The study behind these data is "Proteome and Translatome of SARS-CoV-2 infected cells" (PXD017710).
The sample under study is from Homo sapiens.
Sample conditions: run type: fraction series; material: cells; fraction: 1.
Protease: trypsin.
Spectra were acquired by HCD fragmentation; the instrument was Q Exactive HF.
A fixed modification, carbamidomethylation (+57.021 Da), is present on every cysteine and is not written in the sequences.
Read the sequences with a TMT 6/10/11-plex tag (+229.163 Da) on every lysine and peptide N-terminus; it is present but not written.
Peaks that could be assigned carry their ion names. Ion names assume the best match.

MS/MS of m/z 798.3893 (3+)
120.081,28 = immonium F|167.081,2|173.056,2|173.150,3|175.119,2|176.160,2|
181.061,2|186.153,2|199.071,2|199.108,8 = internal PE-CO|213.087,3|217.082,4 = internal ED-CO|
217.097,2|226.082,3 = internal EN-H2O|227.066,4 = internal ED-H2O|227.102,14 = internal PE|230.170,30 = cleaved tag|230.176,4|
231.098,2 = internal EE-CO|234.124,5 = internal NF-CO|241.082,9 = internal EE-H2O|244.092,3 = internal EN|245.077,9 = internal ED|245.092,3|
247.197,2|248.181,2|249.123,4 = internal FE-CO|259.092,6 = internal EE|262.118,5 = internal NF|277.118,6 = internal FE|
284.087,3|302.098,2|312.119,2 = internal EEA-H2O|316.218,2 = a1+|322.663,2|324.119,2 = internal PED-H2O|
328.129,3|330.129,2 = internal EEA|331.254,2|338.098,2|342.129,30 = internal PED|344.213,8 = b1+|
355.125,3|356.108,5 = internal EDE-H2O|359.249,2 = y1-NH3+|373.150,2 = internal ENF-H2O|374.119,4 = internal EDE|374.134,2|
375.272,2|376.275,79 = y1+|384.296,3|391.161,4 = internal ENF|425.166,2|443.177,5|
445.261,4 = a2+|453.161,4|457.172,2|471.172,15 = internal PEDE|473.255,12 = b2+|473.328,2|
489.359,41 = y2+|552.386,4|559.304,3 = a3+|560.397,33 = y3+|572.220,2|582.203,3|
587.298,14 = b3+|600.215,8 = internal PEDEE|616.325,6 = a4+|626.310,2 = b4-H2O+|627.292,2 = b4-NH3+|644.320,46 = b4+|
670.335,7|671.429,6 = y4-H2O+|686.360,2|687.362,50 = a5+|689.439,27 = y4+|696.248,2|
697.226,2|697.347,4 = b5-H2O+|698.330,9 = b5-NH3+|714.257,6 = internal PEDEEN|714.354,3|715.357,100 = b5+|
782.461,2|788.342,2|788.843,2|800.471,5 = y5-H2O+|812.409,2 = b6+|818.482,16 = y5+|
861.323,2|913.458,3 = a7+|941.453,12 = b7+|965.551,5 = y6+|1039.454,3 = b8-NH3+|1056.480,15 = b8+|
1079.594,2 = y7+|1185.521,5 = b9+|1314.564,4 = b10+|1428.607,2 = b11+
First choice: NENGAPEDEENFEEAIK
Estimated confidence: near certain, 99%
Chemical formula: C96[13C]8H159N23[15N]2O39
Precursor mass error: +1.0 ppm
Share of listed intensity explained: 88%
Bonds covered: 16 of 16
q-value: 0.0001
Protein: NEDD8-activating enzyme E1 regulatory subunit (NAE1, Q13564)
Location: 254-270
Observed mass: 2392.146 Da
Residues whose order the peaks leave open: none